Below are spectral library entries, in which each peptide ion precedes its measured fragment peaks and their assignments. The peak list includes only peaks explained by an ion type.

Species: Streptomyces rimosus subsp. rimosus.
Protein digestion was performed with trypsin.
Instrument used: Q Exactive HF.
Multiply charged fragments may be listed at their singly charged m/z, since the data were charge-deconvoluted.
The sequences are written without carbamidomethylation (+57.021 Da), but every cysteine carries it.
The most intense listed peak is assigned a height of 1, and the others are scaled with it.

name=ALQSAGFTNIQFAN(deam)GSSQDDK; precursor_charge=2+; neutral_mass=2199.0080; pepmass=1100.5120
│ m/z │ I(rel) │ assignment │
│ 157.13 │ 0.127 │ a2 │
│ 185.13 │ 0.110 │ b2 │
│ 216.10 │ 0.109 │ internal SAG │
│ 262.14 │ 0.097 │ y2 │
│ 313.19 │ 0.129 │ b3 │
│ 377.17 │ 0.072 │ y3 │
│ 382.21 │ 0.092 │ b4-18 │
│ 400.22 │ 0.090 │ b4 │
│ 592.26 │ 0.149 │ y5 │
│ 675.34 │ 0.084 │ b7 │
│ 679.29 │ 0.134 │ y6 │
│ 736.31 │ 0.757 │ y7 │
│ 833.33 │ 0.071 │ y8-18 │
│ 851.34 │ 1.000 │ y8 │
│ 922.37 │ 0.477 │ y9 │
│ 1069.44 │ 0.471 │ y10 │
│ 1180.48 │ 0.305 │ y11-17 │
│ 1197.51 │ 0.165 │ y11 │
│ 1310.60 │ 0.100 │ y12 │
│ 1424.63 │ 0.220 │ y13 │
│ 1525.67 │ 0.263 │ y14 │
│ 1729.79 │ 0.166 │ y16 │
│ 1800.79 │ 0.112 │ y17 │
//
Match confidence: 0.99